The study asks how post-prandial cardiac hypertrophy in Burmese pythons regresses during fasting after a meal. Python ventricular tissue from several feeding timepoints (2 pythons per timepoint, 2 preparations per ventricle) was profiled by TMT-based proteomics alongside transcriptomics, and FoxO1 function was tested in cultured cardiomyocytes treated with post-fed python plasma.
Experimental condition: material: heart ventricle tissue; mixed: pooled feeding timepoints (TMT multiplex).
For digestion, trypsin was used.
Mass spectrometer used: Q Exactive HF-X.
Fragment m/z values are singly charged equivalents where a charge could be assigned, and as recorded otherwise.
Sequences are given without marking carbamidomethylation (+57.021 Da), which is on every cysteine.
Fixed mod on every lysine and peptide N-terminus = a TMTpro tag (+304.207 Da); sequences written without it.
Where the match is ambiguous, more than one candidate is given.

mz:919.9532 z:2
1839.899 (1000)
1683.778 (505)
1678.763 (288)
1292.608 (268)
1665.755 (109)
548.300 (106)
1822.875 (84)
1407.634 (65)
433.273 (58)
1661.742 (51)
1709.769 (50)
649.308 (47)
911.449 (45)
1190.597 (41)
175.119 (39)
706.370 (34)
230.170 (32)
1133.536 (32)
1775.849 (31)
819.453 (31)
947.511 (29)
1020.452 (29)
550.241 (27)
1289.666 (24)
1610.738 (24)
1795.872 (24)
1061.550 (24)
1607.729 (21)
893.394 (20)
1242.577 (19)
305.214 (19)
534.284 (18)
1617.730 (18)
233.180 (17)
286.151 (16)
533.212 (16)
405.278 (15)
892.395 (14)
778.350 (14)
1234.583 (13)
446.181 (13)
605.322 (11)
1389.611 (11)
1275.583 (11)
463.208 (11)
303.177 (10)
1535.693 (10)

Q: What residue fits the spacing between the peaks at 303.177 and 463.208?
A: A difference of 160.031 is observed; it matches cysteine (C) with carbamidomethylation, residue mass 160.031.

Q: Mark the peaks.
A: y1 +R at 175.119, y2 +Q at 303.177, y3 +C at 463.208, y4 +S at 550.241, y5 +V at 649.308, y6 +E at 778.350, y7 +N at 892.395, y8 +Q at 1020.452, y9 +L at 1133.536, y10 +T at 1234.583, b1 +Q at 433.273, b2 +D at 548.300, b3 +G at 605.322, b4 +T at 706.370, b5 +L at 819.453, b6 +Q at 947.511, b7 +N at 1061.550, b8 +E at 1190.597, b9 +V at 1289.666, y2-NH3 at 286.151, y3-NH3 at 446.181, y4-NH3 at 533.212, y12-NH3 at 1389.611, a1 at 405.278, intact tag at 305.214

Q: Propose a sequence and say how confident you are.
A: QDGTLQNEVSCQR [confident, 99%]

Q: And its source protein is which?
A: Delta-aminolevulinic acid dehydratase (LOC103050104, A0A9F2RDY9), residues 243 to 255.